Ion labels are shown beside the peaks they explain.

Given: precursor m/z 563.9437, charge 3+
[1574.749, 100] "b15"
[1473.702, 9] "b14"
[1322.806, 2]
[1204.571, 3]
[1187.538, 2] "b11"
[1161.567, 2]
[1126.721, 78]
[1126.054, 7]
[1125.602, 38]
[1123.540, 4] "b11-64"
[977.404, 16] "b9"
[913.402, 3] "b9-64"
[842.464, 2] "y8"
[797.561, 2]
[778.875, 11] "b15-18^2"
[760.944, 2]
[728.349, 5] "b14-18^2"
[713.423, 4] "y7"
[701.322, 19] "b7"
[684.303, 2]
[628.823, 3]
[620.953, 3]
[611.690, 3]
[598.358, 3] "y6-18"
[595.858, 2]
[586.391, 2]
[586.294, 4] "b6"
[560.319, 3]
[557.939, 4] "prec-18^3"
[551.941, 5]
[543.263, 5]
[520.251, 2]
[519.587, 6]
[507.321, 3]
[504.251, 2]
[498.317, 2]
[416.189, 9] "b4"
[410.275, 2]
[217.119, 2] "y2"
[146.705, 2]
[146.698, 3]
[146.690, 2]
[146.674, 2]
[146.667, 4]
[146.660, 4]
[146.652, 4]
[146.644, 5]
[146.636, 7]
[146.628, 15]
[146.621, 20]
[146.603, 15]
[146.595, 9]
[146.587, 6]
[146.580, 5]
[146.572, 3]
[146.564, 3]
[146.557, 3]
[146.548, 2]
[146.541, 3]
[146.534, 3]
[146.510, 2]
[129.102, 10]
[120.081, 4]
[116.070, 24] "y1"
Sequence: RSGDLGDM[Oxidation]EPLKGTTP
Assignment confidence: 0.99
Mass error: +3.1 ppm
Explained intensity: 41%
Bond coverage: 8 of 15
Order not shown by the fragments: R1-D4, L5-G6, P10-L11, K12-T14

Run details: Source organism: Homo sapiens. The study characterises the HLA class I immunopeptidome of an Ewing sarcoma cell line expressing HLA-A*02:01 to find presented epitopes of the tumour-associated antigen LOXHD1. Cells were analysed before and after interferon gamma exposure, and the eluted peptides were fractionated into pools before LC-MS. The sample: run type: fraction series; strain: SK-N-MC expressing HLA-A*02:01; material: cells; health: Ewing sarcoma; treatment: untreated; extract: HLA class I peptides (bb7.2 immunoprecipitation); fraction: 8. No protease was added before measurement. The peptides were measured on Orbitrap Fusion.